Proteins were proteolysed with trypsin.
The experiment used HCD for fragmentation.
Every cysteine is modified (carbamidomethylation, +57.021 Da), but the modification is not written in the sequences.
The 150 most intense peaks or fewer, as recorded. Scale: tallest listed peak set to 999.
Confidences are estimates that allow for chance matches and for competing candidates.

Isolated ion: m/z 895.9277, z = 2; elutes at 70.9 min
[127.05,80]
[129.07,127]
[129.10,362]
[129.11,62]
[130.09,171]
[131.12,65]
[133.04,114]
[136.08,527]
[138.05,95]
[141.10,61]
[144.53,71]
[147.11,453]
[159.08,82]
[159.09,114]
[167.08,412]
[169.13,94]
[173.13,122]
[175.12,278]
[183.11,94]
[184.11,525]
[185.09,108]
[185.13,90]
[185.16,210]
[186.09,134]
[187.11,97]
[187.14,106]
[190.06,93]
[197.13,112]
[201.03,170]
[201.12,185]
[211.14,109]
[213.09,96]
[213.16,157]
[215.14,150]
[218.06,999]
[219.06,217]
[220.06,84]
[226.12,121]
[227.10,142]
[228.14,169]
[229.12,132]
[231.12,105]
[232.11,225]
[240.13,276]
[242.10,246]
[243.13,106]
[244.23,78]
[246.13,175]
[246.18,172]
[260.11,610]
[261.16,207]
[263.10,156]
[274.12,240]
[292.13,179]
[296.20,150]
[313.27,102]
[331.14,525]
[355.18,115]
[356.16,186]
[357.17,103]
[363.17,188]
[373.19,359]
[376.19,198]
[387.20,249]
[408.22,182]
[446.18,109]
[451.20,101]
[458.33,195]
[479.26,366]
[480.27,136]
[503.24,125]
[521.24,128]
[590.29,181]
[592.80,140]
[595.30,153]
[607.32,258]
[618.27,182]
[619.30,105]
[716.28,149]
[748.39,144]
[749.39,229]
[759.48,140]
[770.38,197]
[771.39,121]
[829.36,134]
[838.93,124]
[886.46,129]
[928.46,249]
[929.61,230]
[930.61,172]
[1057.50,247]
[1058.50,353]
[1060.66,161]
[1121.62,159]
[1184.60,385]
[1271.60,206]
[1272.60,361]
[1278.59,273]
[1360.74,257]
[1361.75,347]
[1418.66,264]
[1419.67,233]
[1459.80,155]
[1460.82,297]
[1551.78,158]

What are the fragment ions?
b2 260.11; imm. Y 136.08; y1 147.11; y4 479.26; y1-H2O 129.10; b3 373.19; y12 1418.66; y5 607.32; y8 928.46; y9 1057.50; b2-H2O 242.10; y12 isotope 1419.67; a2 232.11; y2 261.16; y11 1271.60; internal IFD 376.19; y6 770.38; internal AYQ 363.17; b3-NH3 356.16; y3 408.22; b5-NH3 618.27; y5-NH3 590.29; y1-NH3 130.09; y4 isotope 480.27; b4-NH3 503.24; y6 isotope 771.39; b3-H2O 355.18

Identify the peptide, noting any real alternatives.
1) QMIFDVESAYQAFNK (very strong)
Probably co-isolated: GCIVDANMSALSLVIVK (2+, m/z 895.48): b2 218.06; y2 246.18; b3 331.14; y4 458.33; y9 929.61; y13 1360.74